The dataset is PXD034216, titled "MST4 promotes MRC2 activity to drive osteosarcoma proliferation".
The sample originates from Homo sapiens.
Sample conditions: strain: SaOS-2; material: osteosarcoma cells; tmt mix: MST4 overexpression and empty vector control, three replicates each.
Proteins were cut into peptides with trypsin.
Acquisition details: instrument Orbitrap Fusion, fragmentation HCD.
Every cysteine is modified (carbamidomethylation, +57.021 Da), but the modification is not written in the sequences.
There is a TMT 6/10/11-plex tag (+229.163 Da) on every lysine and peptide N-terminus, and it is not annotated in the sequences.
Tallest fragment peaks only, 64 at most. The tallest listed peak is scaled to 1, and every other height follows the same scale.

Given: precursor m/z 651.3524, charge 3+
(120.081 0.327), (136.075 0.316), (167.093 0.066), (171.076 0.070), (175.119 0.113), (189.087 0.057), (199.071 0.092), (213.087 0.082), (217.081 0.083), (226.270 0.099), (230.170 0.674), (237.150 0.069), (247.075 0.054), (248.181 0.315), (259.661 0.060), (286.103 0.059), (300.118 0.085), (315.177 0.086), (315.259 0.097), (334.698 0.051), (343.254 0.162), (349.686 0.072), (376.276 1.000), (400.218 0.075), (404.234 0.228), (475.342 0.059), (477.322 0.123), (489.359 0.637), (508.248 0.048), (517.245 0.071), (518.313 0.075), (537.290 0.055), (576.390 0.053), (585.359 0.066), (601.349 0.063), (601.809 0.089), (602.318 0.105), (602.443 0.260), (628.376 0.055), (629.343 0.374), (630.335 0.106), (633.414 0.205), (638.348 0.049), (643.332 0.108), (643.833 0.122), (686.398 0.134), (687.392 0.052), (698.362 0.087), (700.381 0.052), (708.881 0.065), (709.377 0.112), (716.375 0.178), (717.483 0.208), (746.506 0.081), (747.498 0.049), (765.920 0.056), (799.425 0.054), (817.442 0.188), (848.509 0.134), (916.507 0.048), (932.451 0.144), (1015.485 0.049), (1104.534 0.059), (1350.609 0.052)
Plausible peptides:
#1 SSPQSTDTAMDLLK (confidence 99%)
Mods: only the fixed ones
Molecular formula: C77[13C]8H144N18[15N]2O29S
Precursor mass error: +0.8 ppm
Explained intensity: 44%
Protein: HMG domain-containing protein 4 (HMGXB4, Q9UGU5)
Species: Homo sapiens
Measured neutral mass: 1951.035 Da
Explained peaks:
intact tag 230.170
y1 376.276
b2 404.234
y2 489.359
a4 601.349
y3 602.443
b4 629.343
b5-H2O 698.362
b5 716.375
y5 848.509
b7 932.451
b8-H2O 1015.485
b9 1104.534
b11 1350.609